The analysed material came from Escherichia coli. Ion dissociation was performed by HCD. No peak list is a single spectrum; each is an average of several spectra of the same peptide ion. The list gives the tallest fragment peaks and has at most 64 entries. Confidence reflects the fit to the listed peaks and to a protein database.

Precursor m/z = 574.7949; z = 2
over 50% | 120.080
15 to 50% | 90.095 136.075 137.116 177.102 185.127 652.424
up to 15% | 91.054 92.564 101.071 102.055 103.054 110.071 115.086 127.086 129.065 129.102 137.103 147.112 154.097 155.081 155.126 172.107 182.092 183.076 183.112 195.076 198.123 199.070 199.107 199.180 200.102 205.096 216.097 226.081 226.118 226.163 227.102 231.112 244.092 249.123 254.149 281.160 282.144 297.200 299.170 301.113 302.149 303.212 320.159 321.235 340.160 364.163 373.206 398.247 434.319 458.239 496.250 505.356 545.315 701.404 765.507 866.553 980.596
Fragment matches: 155.126 = y1 +K(+8.01), 226.163 = y2 +A, 297.200 = y3 +A, 398.247 = y4 +T, 545.315 = y5 +F, 701.404 = y7 +GV, 205.096 = b2 +GF, 137.116 = y1-H2O, 177.102 = a2, 301.113 = internal-NEG, 302.149 = internal-FTA-H2O, 320.159 = internal-FTA, 102.055 = imm. E, 120.080 = imm. F
Sequence: GFNEGVFTAAK(+8.01)
Assignment confidence: very strong, 99%
Other possibilities: none
Protein match: Dihydroorotase (pyrC, P05020)